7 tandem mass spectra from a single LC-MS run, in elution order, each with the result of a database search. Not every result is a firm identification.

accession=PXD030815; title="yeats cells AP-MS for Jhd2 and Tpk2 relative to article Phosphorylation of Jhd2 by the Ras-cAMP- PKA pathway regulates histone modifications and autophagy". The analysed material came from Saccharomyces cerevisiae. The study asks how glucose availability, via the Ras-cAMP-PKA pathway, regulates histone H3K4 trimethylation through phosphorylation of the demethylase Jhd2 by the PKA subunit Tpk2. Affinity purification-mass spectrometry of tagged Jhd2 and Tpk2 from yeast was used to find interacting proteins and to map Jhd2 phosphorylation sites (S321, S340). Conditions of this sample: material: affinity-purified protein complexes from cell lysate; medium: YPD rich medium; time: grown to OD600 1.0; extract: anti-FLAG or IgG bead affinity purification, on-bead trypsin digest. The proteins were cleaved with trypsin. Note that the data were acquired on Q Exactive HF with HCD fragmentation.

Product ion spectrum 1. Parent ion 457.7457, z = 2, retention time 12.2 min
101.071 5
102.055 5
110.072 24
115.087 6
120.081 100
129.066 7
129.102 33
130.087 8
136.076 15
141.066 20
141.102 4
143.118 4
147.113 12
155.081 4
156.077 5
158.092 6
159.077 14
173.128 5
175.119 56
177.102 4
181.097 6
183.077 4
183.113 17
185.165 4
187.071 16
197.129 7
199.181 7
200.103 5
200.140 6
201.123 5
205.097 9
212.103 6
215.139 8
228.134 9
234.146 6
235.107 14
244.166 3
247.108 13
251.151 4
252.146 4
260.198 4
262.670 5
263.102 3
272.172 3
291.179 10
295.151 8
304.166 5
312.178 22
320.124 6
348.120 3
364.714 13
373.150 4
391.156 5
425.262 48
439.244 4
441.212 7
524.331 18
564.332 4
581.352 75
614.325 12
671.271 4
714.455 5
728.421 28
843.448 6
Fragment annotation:
y1 +R 175.119
y2 +H 312.178
y3 +I 425.262
y4 +V 524.331
y4(2+) 262.670
y5 +G 581.352
y5(2+) 291.179
y6 +F 728.421
y6(2+) 364.714
y7 +D 843.448
b2 +AD 187.071
y1-17 158.092
y2-17 295.151
b4-18 373.150
a2 159.077
internal-FG-28 177.102
internal-FG 205.097
internal-DF-28 235.107
internal-IH 251.151
internal-DF 263.102
internal-FGV 304.166
internal-DFG 320.124
imm H 110.072
imm F 120.081
Interpretation: ADFGVIHR (99%)
Matched intensity: 63%
Organism: Saccharomyces cerevisiae

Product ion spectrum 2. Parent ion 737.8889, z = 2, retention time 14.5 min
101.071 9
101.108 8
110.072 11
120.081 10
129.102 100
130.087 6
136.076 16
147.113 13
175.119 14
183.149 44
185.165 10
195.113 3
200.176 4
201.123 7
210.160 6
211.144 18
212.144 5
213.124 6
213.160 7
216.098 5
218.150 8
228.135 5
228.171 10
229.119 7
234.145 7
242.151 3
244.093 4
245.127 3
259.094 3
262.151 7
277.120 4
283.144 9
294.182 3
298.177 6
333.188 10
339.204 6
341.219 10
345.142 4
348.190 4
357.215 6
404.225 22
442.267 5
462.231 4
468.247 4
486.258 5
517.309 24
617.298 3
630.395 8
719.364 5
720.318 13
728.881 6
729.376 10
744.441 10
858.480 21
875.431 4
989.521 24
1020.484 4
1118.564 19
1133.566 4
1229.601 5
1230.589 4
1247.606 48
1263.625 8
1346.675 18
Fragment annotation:
y1 +R 175.119
y2 +S 262.151
y3 +A 333.188
y4 +A 404.225
y5 +I 517.309
y6 +I 630.395
y7 +N 744.441
y8 +N 858.480
y9 +M 989.521
y10 +E 1118.564
y11 +E 1247.606
y12 +V 1346.675
b2 +KV 228.171
b3 +E 357.215
b4 +E 486.258
b5 +M 617.298
y2-17 245.127
y11-18 1229.601
y11-17 1230.589
b2-18 210.160
b2-17 211.144
b3-18 339.204
b4-18 468.247
a1 101.108
a2 200.176
precursor-18(2+) 728.881
precursor-17(2+) 729.376
internal-VE-28 201.123
internal-NI 228.135
internal-VE 229.119
internal-EE 259.094
internal-NII 341.219
Interpretation: KVEEMNNIIAASR (99%)
Matched intensity: 51%

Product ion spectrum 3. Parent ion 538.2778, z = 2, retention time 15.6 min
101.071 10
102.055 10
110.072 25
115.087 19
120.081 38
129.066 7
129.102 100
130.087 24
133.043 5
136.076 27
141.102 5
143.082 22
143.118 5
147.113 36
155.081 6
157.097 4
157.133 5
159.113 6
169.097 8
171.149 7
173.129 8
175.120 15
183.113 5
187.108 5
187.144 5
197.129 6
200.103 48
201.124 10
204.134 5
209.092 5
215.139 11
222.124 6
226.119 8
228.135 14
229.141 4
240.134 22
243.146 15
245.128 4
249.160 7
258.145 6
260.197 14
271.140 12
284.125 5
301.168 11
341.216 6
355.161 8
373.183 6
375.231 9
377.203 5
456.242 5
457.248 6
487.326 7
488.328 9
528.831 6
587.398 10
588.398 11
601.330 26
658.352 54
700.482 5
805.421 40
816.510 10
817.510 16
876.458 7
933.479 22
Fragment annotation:
y1 +R 175.120
y3 +LS 375.231
y5 +PE 601.330
y5(2+) 301.168
y6 +G 658.352
y7 +F 805.421
y8 +A 876.458
y9 +G 933.479
b2 +AA 143.082
b3 +G 200.103
b4 +A 271.140
y2-17 245.128
a2 115.087
a4 243.146
internal-GPE 284.125
imm E 102.055
imm F 120.081
Interpretation: AAGAFGPELSR (99%)
Matched intensity: 40%
Organism: Saccharomyces cerevisiae

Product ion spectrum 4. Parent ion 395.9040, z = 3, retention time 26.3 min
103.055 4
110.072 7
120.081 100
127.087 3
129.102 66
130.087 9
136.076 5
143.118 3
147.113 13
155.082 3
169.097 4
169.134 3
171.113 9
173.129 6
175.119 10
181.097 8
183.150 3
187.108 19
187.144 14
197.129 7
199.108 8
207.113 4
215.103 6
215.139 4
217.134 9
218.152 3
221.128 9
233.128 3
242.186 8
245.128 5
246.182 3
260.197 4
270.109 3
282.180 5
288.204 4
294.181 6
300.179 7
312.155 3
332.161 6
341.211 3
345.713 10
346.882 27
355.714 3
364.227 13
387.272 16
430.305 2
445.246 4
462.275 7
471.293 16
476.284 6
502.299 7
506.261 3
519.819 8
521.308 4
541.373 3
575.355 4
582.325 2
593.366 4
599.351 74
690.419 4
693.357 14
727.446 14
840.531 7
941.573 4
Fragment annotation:
y1 +R 175.119
y2 +L 288.204
y3 +V 387.272
y4 +D 502.299
y5 +P 599.351
y5(2+) 300.179
y6 +K 727.446
y6(2+) 364.227
y7 +L 840.531
y8 +T 941.573
y8(2+) 471.293
y9(2+) +P 519.819
y9(3+) 346.882
b2 +FP 245.128
b5(2+) +TLK 294.181
y5-17 582.325
y6-17(2+) 355.714
a2 217.134
internal-PT-28 171.113
internal-PT-18 181.097
internal-DV-28 187.108
internal-TL-28 187.144
internal-TL-18 197.129
internal-PT 199.108
internal-DV 215.103
internal-TL 215.139
internal-LK 242.186
internal-PDV 312.155
imm F 120.081
Interpretation: FPTLKPDVLR (99%)
Matched intensity: 64%
Organism: Saccharomyces cerevisiae

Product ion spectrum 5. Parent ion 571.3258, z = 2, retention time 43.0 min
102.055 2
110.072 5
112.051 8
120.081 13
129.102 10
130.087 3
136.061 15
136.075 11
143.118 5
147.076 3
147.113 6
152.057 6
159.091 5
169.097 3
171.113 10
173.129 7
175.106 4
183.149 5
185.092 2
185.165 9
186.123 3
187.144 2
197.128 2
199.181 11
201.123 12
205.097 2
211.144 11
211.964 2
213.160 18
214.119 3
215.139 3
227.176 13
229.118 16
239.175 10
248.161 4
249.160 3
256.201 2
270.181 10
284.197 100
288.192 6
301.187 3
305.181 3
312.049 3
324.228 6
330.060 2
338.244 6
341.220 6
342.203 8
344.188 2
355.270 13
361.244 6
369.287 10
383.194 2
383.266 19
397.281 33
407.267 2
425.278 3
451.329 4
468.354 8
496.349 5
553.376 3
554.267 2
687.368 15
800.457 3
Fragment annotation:
y1 +K 147.113
y2 +T 248.161
y3 +G 305.181
y7 687.368
y7(2+) 344.188
y8 +I 800.457
b2 +DL 229.118
b3 +L 342.203
y1-18 129.102
y1-17 130.087
a2 201.123
Interpretation: DLLIPAVN[Deamidated]GTK (75%)

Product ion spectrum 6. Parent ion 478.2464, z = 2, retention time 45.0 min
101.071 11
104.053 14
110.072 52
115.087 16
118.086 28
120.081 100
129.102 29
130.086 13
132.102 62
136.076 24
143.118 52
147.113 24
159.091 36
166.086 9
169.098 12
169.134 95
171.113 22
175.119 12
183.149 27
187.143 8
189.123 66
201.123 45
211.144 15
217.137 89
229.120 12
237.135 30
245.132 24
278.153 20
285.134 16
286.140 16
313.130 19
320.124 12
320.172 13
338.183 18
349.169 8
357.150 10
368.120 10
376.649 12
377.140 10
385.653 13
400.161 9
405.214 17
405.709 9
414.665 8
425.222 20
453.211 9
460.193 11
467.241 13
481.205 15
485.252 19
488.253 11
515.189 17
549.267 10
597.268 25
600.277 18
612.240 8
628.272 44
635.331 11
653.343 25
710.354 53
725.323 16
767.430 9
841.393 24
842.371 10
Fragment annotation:
y1 +V 118.086
b2 +LD 229.120
b4 +DH 481.205
b5 +F 628.272
b6 +P 725.323
a2 201.123
a4 453.211
a5 600.277
internal-DDH 368.120
internal-DHF 400.161
internal-DDHF 515.189
imm H 110.072
imm F 120.081
Interpretation: LDDHFPLV (75%)

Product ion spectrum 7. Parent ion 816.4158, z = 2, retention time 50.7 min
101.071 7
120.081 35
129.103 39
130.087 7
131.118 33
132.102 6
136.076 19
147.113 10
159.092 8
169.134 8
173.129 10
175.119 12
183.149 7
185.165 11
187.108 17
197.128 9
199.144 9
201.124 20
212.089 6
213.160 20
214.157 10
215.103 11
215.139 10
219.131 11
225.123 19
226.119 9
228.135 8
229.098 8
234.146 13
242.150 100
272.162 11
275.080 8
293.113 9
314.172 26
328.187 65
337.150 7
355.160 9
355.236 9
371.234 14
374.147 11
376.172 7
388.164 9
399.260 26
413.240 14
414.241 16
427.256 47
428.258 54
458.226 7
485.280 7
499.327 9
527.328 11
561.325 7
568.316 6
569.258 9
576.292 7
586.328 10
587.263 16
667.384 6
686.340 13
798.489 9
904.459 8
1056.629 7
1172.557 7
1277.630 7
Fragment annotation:
y1 +L 132.102
y2 +S 219.131
y5 +DKV 561.325
y8 +VED 904.459
y11 +NC[Carbamidomethyl]V 1277.630
b2 +LQ 242.150
b3 +I 355.236
y2-18 201.124
b2-17 225.123
a2 214.157
internal-VVE 328.187
internal-NC[Carbamidomethyl]V 374.147
internal-INC[Carbamidomethyl] 388.164
internal-DDKV 458.226
imm Q 101.071
Interpretation: LQINC[Carbamidomethyl]VVEDDKVSL (70%)